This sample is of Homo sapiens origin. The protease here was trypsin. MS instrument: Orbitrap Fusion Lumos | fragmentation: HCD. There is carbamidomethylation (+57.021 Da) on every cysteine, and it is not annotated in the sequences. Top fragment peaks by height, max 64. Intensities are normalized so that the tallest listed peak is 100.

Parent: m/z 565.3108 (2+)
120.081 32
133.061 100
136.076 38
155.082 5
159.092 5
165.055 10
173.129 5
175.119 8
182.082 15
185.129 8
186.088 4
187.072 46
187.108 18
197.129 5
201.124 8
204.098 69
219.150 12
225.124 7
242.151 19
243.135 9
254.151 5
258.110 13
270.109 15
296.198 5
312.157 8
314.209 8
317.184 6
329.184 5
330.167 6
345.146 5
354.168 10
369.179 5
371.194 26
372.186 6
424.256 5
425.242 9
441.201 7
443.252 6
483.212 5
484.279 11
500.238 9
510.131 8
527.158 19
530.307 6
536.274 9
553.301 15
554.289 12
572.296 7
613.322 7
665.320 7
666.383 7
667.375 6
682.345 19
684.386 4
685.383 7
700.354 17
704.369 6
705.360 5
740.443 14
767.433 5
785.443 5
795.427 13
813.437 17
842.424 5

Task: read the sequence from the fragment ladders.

Converting the precursor at m/z 565.3108 (2+) to neutral mass gives 1128.607 Da.

y ladder (C-terminus first), start = water + proton (19.018):
y1 133.061: +114.043 = N
y2 204.098: +71.037 = A
y3 317.184: +113.086 = L/I
Delta mass, final y ion to intact peptide (MH+): 812.43 = a gap of unknown composition

From a start of one proton (1.007), the b ions read from the N-terminal end:
b2 242.151: +241.144 = possibly L/I + Q (order not shown)
b3 371.194: +129.043 = E
b4 484.279: +113.085 = L/I
b5 613.322: +129.043 = E
b6 700.354: +87.032 = S
b7 813.437: +113.083 = L/I
Step from the final b ion to the whole peptide (MH+ - H2O): 298.17 = a gap of unknown composition

What the steps support is [241.144 Da]ELESLLAN; they leave the rest open. L stands for leucine or isoleucine, which have the same mass.

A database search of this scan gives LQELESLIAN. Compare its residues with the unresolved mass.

241.144: LQ, 241.143 by calculation
Total: 1128.603 Da calculated, 1128.607 Da from the precursor.

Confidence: almost certain, 99%
Assigned peaks:
ion	m/z
y1 +N	133.061
y2 +A	204.098
y3 +I	317.184
b2 +LQ	242.151
b3 +E	371.194
b4 +L	484.279
b5 +E	613.322
b6 +S	700.354
b7 +L	813.437
y2-H2O	186.088
y2-NH3	187.072
b2-NH3	225.124
b3-NH3	354.168
b6-H2O	682.345
b7-H2O	795.427
a7	785.443
SL-CO internal	173.129
IA internal	185.129
SL internal	201.124
EL internal	243.135
QE internal	258.110
SLI-H2O internal	296.198
LES-H2O internal	312.157
SLI internal	314.209
LES internal	330.167
LESL internal	443.252
QELE internal	500.238